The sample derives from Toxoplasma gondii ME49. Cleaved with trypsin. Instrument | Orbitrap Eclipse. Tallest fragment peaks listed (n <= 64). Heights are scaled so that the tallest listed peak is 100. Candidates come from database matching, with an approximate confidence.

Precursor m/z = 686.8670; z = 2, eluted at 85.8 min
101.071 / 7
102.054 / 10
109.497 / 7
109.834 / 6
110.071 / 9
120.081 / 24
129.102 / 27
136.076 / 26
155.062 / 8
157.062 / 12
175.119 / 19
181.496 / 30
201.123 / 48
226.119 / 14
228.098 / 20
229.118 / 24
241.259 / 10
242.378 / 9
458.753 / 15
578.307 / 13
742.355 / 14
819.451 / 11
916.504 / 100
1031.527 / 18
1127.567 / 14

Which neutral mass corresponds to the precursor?
Neutral mass = 2 × (m/z − 1.00728) = 1371.719 Da.

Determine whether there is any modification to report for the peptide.
No, none to report.

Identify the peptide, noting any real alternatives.
DLLDPQLAAFNR (confidence 0.99)

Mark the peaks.
101.07: imm Q; 120.08: imm F; 175.12: y1; 201.12: a2; 226.12: internal PQ; 229.12: b2; 458.75: y8 2+; 578.31: y5; 819.45: y7; 916.50: y8; 1031.53: y9

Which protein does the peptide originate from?
HECT-type E3 ubiquitin transferase (TGME49_295710, S8GV37), residues 7269 to 7280.

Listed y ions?
y1, y5, y7, y8 and y9.

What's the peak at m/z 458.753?
m/z 458.753 represents y8 2+, namely the last 8 residues (PQLAAFNR), charge 2+.